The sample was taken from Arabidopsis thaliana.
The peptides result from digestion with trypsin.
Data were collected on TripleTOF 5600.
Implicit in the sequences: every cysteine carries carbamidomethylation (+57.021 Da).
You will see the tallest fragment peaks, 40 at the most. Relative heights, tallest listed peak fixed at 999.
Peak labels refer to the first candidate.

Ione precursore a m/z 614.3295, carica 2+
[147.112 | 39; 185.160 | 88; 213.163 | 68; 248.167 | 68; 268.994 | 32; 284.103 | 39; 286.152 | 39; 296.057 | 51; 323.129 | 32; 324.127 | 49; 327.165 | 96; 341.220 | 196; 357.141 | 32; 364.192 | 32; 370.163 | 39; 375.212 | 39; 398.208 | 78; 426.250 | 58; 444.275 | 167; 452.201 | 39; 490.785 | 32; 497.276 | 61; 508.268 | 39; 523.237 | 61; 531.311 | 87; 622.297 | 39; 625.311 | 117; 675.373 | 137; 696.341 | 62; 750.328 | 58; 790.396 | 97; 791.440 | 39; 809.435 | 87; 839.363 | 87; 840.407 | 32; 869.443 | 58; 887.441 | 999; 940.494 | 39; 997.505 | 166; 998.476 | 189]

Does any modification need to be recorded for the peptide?
No, none.

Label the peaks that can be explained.
147.112 is y(1), 444.275 is y(4), 531.311 is y(5), 675.373 is y(7), 790.396 is y(8), 887.441 is y(9), 213.163 is b(2), 341.220 is b(3), 869.443 is y(9)-H2O, 997.505 is y(10)-H2O, 998.476 is y(10)-NH3, 357.141 is internal-PDGS

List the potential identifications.
LVQPDGSSPVTK (99%)

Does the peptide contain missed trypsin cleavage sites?
Count: 0.